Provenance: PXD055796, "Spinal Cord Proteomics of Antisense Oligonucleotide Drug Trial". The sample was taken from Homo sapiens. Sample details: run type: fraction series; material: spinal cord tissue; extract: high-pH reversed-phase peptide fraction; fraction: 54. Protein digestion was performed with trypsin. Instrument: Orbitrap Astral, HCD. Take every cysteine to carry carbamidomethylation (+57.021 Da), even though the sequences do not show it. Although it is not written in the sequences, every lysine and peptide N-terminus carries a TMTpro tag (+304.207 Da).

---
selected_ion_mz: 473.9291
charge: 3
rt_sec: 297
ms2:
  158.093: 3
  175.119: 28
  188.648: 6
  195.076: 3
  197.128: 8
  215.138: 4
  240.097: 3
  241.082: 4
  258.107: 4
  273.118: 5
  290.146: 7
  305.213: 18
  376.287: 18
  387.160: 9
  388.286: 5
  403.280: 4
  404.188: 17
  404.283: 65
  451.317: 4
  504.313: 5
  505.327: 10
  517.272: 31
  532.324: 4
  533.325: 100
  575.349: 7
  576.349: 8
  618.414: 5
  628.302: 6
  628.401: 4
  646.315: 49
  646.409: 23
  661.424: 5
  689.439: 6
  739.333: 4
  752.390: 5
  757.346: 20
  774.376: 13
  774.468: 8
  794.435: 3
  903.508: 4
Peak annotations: b2 = 533.33; b1 = 404.28; y5 = 646.32; y4 = 517.27; y1 = 175.12; b3 = 646.41; y6-NH3 = 757.35; tag ion = 305.21; a1 = 376.29; y3 = 404.19; y6 = 774.38; a2 = 505.33; y3-NH3 = 387.16; b4 = 774.47; y2 = 290.15; y5-H2O = 628.30; y2-NH3 = 273.12; a3 = 618.41; QE internal = 258.11; b3-H2O = 628.40; b5 = 903.51; QE-H2O internal = 240.10; y1-NH3 = 158.09
Candidate: VELQELNDR
Posterior probability: 99%
Could also be: none in contention
Calculated mass: 1418.7690 Da | Matched intensity: 84% | Bond coverage: 8 of 8 | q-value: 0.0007 | Residues the ladder does not order: none